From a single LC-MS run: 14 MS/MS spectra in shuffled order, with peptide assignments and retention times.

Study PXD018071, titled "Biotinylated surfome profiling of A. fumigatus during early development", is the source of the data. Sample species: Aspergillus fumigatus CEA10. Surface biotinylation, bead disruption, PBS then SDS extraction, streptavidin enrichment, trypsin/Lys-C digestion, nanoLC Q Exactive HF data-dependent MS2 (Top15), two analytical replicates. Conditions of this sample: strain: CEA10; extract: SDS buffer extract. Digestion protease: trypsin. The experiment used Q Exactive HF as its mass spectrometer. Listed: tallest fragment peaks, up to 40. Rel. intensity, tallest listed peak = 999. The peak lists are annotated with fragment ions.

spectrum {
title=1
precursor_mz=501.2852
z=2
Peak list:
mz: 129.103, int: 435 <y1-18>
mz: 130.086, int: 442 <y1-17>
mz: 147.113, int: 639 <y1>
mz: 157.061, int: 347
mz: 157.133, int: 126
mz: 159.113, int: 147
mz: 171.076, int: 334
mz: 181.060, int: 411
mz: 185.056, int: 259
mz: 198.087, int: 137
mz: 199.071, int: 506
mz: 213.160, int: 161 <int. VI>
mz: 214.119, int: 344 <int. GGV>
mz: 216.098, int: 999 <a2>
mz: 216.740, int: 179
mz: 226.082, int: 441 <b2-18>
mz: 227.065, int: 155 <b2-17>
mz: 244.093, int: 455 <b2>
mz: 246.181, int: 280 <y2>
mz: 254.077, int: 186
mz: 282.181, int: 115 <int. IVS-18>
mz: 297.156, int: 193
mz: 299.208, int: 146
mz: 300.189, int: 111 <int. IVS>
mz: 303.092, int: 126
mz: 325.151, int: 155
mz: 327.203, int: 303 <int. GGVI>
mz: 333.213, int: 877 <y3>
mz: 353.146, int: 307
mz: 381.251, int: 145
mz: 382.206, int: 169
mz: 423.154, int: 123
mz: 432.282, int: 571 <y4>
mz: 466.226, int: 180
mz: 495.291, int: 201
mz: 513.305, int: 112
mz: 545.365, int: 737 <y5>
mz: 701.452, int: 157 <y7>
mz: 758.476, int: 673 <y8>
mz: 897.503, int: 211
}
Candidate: NEGGVIVSVK
Confidence: 0.99
Recorded at 48.9 min

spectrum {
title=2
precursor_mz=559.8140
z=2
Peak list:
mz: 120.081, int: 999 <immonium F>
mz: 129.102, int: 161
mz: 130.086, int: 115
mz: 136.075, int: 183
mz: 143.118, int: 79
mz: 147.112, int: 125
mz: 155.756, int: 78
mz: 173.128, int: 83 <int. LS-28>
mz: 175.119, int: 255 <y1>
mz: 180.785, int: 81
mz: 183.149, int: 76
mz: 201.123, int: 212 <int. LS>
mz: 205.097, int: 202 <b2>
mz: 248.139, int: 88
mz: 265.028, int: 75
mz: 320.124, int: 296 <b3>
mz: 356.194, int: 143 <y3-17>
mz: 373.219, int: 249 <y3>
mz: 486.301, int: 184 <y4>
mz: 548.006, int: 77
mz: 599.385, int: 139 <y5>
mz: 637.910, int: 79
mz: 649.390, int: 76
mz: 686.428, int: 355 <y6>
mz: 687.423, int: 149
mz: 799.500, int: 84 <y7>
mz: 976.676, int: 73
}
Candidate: FGDLSILPTR
Confidence: 0.99
Recorded at 85.8 min

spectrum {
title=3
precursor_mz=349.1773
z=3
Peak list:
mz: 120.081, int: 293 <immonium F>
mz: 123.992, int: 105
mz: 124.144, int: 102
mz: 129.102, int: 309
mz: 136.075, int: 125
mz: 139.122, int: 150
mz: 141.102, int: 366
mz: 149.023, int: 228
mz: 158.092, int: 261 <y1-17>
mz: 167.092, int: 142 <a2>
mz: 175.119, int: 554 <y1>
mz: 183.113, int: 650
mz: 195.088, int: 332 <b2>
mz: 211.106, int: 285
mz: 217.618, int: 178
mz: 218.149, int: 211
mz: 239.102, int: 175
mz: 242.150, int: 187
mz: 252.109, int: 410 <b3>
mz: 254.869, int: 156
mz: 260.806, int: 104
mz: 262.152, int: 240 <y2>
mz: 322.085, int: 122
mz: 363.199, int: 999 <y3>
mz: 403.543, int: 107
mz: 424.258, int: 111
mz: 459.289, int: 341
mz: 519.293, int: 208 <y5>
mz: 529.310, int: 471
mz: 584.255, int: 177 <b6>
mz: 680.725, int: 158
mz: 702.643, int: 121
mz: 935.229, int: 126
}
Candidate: GHGFQGVTSR
Confidence: 0.99
Recorded at 29.1 min

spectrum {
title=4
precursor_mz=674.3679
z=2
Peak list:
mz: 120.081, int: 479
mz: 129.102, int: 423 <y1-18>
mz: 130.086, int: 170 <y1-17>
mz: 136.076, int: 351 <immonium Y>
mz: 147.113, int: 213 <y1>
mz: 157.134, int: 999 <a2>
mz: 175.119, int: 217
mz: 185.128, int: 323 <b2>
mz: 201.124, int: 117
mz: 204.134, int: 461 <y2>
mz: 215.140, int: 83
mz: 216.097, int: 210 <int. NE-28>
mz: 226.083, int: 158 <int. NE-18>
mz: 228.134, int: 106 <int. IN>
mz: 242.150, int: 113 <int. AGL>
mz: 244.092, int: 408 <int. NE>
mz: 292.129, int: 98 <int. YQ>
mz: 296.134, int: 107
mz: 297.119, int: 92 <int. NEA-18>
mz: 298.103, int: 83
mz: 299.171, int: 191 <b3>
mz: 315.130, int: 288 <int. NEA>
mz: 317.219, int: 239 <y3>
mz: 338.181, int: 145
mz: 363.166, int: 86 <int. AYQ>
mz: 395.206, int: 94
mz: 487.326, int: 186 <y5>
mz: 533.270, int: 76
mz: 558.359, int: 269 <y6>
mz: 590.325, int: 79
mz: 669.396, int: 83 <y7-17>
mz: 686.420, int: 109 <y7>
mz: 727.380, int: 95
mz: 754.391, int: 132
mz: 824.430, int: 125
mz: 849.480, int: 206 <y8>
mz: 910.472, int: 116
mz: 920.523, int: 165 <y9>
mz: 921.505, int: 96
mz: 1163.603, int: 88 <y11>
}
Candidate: AINEAYQAGLIGK
Confidence: 0.99
Recorded at 76.6 min

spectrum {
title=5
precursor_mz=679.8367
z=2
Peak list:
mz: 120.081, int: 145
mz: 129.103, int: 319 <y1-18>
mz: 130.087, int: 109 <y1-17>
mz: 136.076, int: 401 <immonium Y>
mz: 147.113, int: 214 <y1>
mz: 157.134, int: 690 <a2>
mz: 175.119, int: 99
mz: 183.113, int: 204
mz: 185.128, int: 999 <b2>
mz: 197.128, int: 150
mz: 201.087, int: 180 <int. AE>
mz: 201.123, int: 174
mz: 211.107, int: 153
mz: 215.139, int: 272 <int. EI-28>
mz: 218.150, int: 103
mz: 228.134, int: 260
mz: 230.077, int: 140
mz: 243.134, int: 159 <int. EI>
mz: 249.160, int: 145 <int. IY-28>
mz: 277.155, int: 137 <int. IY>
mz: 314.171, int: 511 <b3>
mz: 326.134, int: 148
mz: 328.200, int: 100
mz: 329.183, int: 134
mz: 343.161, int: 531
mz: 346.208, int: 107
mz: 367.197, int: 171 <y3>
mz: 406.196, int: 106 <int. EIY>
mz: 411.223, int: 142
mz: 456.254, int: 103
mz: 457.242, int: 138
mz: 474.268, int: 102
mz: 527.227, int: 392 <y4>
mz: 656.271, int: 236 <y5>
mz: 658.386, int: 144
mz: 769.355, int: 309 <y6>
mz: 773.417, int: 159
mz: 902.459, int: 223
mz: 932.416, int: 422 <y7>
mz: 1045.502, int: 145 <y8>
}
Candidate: LAEIYLEC(+57.02)GYK
Confidence: 0.99
Another precursor seems to contribute: LNDLEDALQQAK, 2+, precursor 679.35. Ions: 218.150 is y2, 228.134 is b2, 343.161 is b3, 346.208 is y3, 474.268 is y4, 658.386 is y6, 773.417 is y7, 902.459 is y8
Recorded at 79.3 min

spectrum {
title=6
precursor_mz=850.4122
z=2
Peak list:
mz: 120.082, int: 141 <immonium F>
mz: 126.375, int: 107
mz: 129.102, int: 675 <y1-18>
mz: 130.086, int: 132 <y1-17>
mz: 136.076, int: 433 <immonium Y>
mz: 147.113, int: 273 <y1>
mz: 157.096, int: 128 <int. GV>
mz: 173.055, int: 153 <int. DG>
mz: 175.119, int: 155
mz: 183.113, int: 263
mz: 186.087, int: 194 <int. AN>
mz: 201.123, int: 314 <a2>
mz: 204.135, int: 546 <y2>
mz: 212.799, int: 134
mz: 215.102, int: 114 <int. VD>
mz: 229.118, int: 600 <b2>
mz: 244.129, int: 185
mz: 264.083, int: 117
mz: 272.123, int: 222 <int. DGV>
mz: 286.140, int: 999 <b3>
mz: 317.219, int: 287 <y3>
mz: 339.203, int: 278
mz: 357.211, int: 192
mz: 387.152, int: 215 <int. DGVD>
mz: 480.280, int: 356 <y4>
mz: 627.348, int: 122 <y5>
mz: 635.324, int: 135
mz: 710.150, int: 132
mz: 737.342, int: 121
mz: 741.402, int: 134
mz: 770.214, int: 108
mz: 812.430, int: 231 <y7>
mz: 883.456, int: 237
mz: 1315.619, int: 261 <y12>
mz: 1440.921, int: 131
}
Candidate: IDGVDSTEAANFYLGK
Confidence: 0.99
Recorded at 81.2 min

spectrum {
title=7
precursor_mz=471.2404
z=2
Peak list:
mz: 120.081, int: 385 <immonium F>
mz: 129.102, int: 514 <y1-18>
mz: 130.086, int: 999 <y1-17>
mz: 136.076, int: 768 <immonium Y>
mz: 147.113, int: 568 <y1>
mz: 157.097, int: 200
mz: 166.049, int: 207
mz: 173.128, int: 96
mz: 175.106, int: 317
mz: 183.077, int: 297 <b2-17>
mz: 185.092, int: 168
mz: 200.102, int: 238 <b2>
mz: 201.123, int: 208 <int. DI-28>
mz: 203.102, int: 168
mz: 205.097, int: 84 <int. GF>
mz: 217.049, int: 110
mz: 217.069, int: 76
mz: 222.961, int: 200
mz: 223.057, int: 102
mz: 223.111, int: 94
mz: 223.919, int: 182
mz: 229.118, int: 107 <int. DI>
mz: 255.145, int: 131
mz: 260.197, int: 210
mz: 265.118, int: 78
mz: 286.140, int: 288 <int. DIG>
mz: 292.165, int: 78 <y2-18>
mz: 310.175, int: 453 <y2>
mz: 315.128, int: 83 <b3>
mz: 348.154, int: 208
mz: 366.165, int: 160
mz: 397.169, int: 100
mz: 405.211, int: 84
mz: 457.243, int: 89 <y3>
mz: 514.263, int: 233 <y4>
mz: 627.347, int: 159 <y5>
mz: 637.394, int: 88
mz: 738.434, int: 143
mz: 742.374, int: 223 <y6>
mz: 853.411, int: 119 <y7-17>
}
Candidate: AQDIGFYK
Confidence: 0.99
Recorded at 53.0 min

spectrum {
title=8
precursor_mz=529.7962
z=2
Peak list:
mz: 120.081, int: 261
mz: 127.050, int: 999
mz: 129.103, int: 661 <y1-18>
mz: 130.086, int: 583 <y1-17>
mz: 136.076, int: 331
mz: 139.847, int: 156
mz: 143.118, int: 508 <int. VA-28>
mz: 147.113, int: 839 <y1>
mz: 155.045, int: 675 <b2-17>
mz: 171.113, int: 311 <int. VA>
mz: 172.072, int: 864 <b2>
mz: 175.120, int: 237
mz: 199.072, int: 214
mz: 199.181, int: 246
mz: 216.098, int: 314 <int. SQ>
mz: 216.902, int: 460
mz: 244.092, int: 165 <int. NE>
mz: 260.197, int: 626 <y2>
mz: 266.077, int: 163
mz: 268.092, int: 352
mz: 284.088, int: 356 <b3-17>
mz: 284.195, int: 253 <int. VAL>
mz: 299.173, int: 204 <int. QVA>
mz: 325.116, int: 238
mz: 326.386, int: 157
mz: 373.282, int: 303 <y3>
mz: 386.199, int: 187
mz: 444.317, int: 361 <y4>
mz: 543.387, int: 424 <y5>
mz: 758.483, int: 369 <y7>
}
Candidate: GNESQVALIK
Confidence: 0.99
Recorded at 51.6 min

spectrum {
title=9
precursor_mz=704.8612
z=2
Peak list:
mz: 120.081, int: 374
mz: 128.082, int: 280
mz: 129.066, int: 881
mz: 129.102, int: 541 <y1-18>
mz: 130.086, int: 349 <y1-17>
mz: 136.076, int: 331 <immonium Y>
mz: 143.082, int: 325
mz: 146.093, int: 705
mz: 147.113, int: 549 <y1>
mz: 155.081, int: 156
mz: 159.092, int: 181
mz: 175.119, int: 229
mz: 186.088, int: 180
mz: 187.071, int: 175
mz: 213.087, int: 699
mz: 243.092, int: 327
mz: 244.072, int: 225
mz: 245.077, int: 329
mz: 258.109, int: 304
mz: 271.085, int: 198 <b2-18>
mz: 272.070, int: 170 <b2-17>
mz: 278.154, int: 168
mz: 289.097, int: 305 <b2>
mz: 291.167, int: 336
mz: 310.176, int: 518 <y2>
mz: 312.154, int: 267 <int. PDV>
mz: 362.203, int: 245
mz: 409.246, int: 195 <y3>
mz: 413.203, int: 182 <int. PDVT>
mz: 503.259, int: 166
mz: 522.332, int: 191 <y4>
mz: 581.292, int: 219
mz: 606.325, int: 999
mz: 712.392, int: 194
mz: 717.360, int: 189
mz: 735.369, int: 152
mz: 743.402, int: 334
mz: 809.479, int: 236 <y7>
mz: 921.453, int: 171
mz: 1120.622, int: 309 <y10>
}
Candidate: QC(+57.02)PDVTSVLVYK
Confidence: 0.99
Another precursor seems to contribute: AADETWEPFASGK, 2+, precursor 704.82. Ions: 143.082 is b2, 258.109 is b3, 291.167 is y3, 362.203 is y4, 606.325 is y6, 735.369 is y7, 921.453 is y8
Recorded at 79.3 min

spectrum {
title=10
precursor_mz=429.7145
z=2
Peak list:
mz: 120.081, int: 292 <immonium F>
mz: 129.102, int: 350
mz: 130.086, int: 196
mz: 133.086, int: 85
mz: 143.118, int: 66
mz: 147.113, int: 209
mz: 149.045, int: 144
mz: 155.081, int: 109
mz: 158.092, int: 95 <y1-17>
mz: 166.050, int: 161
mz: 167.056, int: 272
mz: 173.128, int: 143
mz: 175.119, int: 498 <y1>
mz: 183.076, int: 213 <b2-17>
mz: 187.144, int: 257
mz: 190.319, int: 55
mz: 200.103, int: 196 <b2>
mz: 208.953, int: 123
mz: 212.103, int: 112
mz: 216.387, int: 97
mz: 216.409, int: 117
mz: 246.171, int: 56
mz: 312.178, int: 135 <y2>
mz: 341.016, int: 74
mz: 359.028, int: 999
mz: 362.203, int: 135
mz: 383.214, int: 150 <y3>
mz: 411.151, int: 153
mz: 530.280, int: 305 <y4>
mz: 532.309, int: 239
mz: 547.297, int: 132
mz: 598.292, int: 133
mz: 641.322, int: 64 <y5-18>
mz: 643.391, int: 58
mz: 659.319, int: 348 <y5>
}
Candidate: AQEFAHR
Confidence: 0.98
Recorded at 71.7 min

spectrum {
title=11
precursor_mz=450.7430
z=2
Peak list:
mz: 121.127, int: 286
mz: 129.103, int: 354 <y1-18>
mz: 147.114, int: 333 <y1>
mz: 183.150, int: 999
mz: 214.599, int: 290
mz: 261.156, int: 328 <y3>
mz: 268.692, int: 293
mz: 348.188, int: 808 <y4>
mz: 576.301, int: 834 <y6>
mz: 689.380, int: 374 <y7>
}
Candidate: GGPIDISGGK
Confidence: 0.99
Recorded at 35.4 min

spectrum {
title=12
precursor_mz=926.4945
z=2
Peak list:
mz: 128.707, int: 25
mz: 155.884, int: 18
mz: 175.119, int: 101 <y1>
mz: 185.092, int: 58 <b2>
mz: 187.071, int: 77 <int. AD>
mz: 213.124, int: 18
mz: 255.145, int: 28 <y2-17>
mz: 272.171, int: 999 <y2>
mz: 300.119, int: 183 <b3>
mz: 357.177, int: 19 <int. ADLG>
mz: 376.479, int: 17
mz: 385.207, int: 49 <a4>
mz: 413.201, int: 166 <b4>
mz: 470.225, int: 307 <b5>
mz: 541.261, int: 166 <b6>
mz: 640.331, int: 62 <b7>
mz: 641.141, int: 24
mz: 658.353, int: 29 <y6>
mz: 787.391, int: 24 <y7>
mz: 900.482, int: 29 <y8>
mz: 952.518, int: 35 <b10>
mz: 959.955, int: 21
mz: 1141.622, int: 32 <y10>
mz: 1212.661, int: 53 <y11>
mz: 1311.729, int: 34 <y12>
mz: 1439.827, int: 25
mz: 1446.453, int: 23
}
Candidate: (+42.01)-AADLGAVAQLLEASLDPR
Confidence: 0.99
Recorded at 97.0 min

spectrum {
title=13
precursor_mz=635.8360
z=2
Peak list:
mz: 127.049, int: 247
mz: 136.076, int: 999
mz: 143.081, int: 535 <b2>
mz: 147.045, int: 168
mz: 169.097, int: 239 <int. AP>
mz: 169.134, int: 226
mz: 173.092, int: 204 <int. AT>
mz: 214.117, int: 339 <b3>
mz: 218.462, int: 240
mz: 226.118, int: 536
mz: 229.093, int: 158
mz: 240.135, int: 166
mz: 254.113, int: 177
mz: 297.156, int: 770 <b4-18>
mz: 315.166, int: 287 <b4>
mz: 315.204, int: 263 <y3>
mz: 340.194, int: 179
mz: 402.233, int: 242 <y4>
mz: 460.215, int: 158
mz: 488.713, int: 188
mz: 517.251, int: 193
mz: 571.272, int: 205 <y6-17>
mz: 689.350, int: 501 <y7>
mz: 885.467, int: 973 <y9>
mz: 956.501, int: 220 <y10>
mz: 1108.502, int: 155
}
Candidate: AAATAPVTGESPAK
Confidence: 0.99
Recorded at 27.3 min

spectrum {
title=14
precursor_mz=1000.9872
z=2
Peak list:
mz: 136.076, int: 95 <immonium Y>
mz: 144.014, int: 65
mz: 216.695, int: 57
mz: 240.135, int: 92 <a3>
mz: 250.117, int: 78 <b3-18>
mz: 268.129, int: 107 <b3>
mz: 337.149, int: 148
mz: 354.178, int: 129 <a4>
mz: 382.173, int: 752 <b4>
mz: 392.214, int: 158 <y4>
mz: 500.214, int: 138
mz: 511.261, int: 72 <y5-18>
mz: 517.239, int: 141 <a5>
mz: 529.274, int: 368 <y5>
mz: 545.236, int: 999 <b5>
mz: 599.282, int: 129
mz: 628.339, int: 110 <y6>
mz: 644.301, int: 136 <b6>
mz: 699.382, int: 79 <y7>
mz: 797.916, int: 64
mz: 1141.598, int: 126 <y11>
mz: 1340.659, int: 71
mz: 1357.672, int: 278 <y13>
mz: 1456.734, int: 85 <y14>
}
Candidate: (-17.03)-QGVNYVSESVQQAVHGTSK
Confidence: 0.99
Recorded at 59.1 min